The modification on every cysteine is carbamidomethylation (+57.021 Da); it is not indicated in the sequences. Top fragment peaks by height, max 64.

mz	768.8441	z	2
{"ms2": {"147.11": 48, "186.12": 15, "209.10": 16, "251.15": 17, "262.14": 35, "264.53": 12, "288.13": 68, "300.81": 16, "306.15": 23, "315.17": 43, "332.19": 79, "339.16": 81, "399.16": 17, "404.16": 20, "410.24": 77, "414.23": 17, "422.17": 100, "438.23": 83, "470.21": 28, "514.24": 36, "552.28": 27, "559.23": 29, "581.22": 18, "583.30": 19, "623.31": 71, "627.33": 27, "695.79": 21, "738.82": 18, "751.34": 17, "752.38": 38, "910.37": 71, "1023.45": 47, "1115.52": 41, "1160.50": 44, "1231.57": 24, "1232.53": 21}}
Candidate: GTFAHLSELHCDK with a sodium ion in place of a proton (+21.982 Da); the site is not settled [90%]
Precursor neutral mass: 1535.674 Da
Assignments: y1 at 147.11; int(AH) at 209.10; int(HL) at 251.15; y2 at 262.14; b3-H2O at 288.13; b3 at 306.15; y3-H2O at 404.16; y3 at 422.17; b5 at 514.24; y4 at 559.23; b6 at 627.33; b12++ at 695.79; y7 at 910.37; y8 at 1023.45; b10 at 1115.52; y9 at 1160.50; y10 at 1231.57

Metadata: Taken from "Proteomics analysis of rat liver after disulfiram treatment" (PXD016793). Species of origin: Rattus norvegicus. Sample conditions: strain: Sprague-Dawley; material: liver; treatment: none (standard diet alone); dose: 0 mg/kg body weight; medium: standard diet; time: 12 weeks. Peptides were produced with trypsin as the protease. Recorded with HCD fragmentation (instrument: Q Exactive).